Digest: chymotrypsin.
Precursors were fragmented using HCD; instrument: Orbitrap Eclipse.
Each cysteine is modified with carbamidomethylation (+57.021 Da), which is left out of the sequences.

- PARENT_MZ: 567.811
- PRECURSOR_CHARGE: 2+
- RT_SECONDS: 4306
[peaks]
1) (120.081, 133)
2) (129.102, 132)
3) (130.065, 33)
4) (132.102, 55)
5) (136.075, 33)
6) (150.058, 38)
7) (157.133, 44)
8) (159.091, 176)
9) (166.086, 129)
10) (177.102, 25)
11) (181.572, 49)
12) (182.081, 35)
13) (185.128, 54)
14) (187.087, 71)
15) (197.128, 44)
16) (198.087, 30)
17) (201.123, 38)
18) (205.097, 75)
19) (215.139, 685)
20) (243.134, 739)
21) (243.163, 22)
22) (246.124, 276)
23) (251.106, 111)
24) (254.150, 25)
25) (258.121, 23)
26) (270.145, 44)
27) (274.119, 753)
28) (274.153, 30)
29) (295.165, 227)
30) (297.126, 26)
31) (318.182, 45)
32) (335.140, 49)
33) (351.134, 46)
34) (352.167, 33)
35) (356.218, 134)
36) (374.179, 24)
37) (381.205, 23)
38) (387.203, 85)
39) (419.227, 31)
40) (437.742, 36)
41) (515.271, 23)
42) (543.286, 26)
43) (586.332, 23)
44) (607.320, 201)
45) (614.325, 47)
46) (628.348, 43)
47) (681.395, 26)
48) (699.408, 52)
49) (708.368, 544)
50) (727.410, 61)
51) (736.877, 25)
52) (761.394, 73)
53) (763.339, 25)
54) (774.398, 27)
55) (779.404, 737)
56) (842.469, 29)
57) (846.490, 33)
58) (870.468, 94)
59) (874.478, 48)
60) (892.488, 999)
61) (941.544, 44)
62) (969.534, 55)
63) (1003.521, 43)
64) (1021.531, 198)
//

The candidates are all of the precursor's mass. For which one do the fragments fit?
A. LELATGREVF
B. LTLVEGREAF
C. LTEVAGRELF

Option A, LELATGREVF. b and y ion matches: 10 for A, 4 for B and 5 for C.

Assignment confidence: very strong
Matched peaks:
y(8)+	892.488
b(2)+	243.134
y(7)+	779.404
a(2)+	215.139
y(6)+	708.368
y(5)+	607.320
y(9)+	1021.531
b(3)+	356.218
imm(F)	120.081
y(1)+	166.086
b(8)+	870.468
y(7)-H2O+	761.394
b(9)+	969.534
int. LA	185.128
y(8)-H2O+	874.478
a(9)+	941.544
int. LA-CO	157.133
y(9)-H2O+	1003.521
y(8)-H2O++	437.742
a(8)+	842.469
y(7)-H2O++	381.205